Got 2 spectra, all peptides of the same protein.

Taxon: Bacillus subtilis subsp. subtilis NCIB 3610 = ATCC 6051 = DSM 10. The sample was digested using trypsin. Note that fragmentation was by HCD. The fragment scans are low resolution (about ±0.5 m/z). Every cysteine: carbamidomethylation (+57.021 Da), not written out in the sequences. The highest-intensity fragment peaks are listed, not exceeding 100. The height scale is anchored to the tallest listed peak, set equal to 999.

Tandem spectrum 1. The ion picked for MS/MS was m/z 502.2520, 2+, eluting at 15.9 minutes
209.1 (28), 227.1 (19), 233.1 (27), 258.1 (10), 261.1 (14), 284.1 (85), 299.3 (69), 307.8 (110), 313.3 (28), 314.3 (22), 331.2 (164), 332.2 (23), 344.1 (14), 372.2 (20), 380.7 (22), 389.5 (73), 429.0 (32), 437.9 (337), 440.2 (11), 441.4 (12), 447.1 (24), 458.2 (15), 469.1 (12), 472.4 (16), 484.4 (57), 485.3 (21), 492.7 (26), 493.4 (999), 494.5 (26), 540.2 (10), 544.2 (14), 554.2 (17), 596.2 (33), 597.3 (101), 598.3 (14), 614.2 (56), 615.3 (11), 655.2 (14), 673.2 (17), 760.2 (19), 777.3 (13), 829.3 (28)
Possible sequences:
1) EPYPADRR	0.99
Peak labels: 331.2: y2, 614.2: y5, 307.8: y5^2, 389.5: y6^2, 437.9: y7^2, 829.3: b7, 313.3: y2-H2O, 596.2: y5-H2O, 597.3: y5-NH3, 209.1: b2-H2O, 372.2: b3-H2O, 493.4: p-H2O^2, 598.3: y5-NH3 13C, 615.3: y5 13C

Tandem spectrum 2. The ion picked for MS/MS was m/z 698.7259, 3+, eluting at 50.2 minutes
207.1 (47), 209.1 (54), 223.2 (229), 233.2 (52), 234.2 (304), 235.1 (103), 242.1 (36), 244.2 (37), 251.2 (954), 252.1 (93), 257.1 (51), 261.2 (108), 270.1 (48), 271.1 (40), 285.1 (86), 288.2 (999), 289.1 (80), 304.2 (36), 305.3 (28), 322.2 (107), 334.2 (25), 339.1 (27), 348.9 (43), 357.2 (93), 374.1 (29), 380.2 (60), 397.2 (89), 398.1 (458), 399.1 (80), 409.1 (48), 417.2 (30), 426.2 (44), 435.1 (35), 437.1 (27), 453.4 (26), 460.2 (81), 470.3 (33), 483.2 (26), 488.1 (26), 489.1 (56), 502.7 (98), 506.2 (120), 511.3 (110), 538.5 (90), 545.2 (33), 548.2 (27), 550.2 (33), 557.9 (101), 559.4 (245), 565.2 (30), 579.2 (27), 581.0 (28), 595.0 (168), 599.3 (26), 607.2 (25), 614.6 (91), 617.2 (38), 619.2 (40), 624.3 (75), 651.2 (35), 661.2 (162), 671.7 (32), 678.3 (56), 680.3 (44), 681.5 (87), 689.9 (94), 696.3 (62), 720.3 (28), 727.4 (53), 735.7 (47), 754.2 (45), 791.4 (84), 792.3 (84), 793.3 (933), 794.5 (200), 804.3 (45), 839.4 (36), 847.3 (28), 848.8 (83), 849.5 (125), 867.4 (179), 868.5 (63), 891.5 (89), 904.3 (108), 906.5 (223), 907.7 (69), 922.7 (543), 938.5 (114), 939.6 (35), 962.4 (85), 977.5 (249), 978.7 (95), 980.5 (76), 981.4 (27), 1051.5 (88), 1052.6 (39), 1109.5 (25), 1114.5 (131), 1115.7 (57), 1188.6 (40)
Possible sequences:
1) LHFLLQDLHALPHVGDIR	0.99
Peak labels: 288.2: y2, 460.2: y4, 696.3: y6, 793.3: y7, 906.5: y8, 977.5: y9, 1114.5: y10, 557.9: y10^2, 614.6: y11^2, 922.7: y16^2, 661.2: y17^3, 251.2: b2, 398.1: b3, 511.3: b4, 624.3: b5, 867.4: b7, 980.5: b8, 1188.6: b10, 595.0: b10^2, 904.3: b16^2, 270.1: y2-H2O, 678.3: y6-H2O, 223.2: a2, 397.2: y7^2 or b10^3, 559.4: b9^2 or y5, 399.1: b3 13C, 794.5: y7 13C, 868.5: b7 13C, 981.4: b8 13C, 1115.7: y10 13C

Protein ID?
L-Lysine--8-amino-7-oxononanoate transaminase (bioK, P53555).

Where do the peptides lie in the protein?
LHFLLQDLHALPHVGDIR (351-368), EPYPADRR (386-393).

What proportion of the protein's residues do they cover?
26 of its 448 residues (6%).